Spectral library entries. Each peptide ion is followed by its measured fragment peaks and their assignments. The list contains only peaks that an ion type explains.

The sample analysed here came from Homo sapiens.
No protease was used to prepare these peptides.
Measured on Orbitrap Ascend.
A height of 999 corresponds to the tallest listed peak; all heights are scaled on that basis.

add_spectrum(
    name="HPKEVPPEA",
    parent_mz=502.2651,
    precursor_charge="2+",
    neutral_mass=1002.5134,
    data={914.472: (999, "b8"), 413.204: (634, "y4"), 110.071: (573, "imm. H"), 785.429: (541, "b7"), 688.390: (522, "b6"), 866.465: (481, "y8"), 660.382: (341, "a6"), 886.480: (300, "a8"), 316.152: (286, "y3"), 591.325: (284, "b5"), 493.253: (277, "precursor-18^2"), 344.692: (243, "b6^2"), 235.119: (199, "b2"), 551.319: (135, "PKEVP internal"), 201.088: (130, "y2-18"), 227.103: (125, "PE internal"), 670.376: (105, "b6-18"), 573.316: (102, "b5-18"), 324.156: (83, "PPE internal"), 199.108: (74, "PE-28 internal"), 195.114: (66, "PP internal"), 335.690: (66, "b6-18^2")}
)
Estimated confidence: 0.99

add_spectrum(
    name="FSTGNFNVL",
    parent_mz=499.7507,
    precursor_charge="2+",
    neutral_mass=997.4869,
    data={120.081: (999, "imm. F"), 207.113: (257, "a2"), 768.331: (229, "b7"), 132.102: (198, "y1"), 751.307: (136, "b7-17"), 507.220: (131, "b5"), 235.108: (123, "b2"), 654.288: (106, "b6"), 867.396: (82, "b8"), 231.171: (78, "y2"), 750.321: (77, "b7-18"), 489.210: (61, "b5-18"), 490.194: (59, "b5-17"), 850.377: (57, "b8-17"), 217.097: (53, "b2-18"), 637.264: (49, "b6-17")}
)
Estimated confidence: 0.99

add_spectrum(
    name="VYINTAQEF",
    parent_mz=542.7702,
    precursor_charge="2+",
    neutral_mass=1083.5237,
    data={166.086: (999, "y1"), 120.081: (997, "imm. F"), 277.118: (903, "y2-18"), 235.144: (644, "a2"), 136.076: (381, "imm. Y"), 263.139: (326, "b2"), 405.177: (222, "y3-18"), 258.108: (177, "QE internal"), 216.099: (154, "NT internal"), 644.343: (153, "b6-18"), 591.318: (141, "b5"), 573.302: (133, "b5-18"), 919.451: (122, "b8"), 773.386: (107, "b7-17"), 790.402: (98, "b7"), 645.331: (95, "b6-17"), 423.187: (93, "y3"), 662.352: (93, "b6"), 329.145: (92, "AQE internal"), 902.424: (83, "b8-17"), 376.223: (76, "b3"), 901.442: (76, "b8-18"), 311.171: (71, "INT-18 internal"), 391.198: (71, "YIN internal"), 295.129: (67, "y2"), 430.192: (66, "TAQE internal"), 329.183: (60, "INT internal"), 200.103: (54, "AQ internal"), 490.266: (53, "b4"), 415.195: (44, "NTAQ internal"), 240.097: (44, "QE-18 internal"), 400.219: (42, "INTA internal")}
)
Estimated confidence: 0.99

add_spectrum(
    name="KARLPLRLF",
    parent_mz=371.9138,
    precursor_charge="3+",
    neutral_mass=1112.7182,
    data={985.631: (999, "y8"), 645.409: (146, "y5"), 120.081: (55, "imm. F"), 548.356: (54, "y4"), 758.494: (54, "y6"), 914.594: (40, "y7"), 435.273: (39, "y3"), 409.772: (21, "b7-17^2"), 166.086: (18, "y1"), 339.215: (17, "b3-17"), 170.111: (16, "b3-17^2"), 452.296: (14, "b4-17"), 341.230: (13, "ARL internal"), 662.441: (13, "b6-17"), 818.534: (11, "b7-17")}
)
Estimated confidence: 0.95

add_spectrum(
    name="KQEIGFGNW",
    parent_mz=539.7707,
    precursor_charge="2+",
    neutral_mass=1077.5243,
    data={874.442: (999, "b8"), 319.141: (851, "y2"), 159.092: (665, "imm. W"), 120.081: (639, "imm. F"), 239.149: (521, "b2-18"), 205.098: (455, "y1"), 375.201: (342, "IGFG internal"), 703.375: (326, "b6"), 499.284: (257, "b4"), 358.214: (207, "a3"), 760.403: (207, "b7"), 556.307: (169, "b5"), 368.193: (143, "b3-18")}
)
Estimated confidence: 0.99